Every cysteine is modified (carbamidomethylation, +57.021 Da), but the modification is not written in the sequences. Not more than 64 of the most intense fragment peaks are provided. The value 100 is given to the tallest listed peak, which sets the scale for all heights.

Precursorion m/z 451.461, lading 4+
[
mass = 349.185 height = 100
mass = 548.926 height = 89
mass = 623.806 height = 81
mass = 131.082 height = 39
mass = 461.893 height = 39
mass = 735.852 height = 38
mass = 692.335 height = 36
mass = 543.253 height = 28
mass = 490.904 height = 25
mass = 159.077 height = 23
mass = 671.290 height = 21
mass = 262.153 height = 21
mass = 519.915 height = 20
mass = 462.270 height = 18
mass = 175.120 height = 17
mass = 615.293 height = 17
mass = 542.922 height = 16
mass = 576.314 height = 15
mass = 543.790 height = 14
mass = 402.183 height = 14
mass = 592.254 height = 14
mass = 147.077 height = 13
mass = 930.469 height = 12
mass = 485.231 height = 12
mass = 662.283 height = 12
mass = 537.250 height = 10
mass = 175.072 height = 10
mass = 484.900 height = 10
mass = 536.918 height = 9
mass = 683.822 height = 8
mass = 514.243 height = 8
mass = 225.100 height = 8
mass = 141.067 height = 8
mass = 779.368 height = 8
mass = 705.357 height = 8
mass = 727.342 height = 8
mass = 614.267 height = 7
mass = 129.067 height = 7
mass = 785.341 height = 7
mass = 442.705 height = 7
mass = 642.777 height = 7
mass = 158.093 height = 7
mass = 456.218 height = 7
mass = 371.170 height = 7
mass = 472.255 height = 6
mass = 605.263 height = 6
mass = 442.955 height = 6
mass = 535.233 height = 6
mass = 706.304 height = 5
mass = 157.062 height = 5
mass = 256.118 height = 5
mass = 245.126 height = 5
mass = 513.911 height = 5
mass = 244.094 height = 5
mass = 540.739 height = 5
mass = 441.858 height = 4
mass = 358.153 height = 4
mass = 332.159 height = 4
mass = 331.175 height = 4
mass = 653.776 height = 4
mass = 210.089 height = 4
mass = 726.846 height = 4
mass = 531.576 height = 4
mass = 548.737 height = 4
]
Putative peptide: GTSSSHCRPQENISSR
Reliability: 99%
Molecular formula: C69H115N27O28S | Calculated monoisotopic mass: 1801.8126 Da | Explained intensity: 78% | Bonds covered: 13 of 15 | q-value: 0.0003 | Order not fixed by the main ion series: G1-T2, P9-Q10
Ion assignments:
m/z 349.185: y3
m/z 548.926: y14^3
m/z 623.806: y10^2
m/z 131.082: a2
m/z 461.893: y11^3
m/z 735.852: y12^2
m/z 692.335: y11^2
m/z 490.904: y12^3
m/z 159.077: b2
m/z 671.290: b12^2
m/z 262.153: y2
m/z 519.915: y13^3
m/z 462.270: y4
m/z 175.120: y1
m/z 615.293: y10-NH3^2
m/z 576.314: y5
m/z 543.790: y9^2
m/z 147.077: int SS-CO
m/z 930.469: y8
m/z 662.283: b12-H2O^2
m/z 175.072: int SS
m/z 683.822: y11-NH3^2
m/z 225.100: int SH
m/z 141.067: b2-H2O
m/z 779.368: y13^2
m/z 705.357: y6
m/z 727.342: y12-NH3^2
m/z 614.267: b11^2
m/z 158.093: y1-NH3
m/z 605.263: b11-H2O^2
m/z 157.062: int SS-H2O
m/z 245.126: y2-NH3
m/z 244.094: int EN
m/z 540.739: b10-H2O^2
m/z 332.159: y3-NH3
m/z 331.175: y3-H2O
m/z 726.846: y12-H2O^2

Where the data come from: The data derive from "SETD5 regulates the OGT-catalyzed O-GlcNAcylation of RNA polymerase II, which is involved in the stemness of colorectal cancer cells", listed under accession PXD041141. The analysed material came from Homo sapiens. The sample was digested using trypsin. Fragmentation by HCD; spectra measured on Orbitrap Fusion Lumos.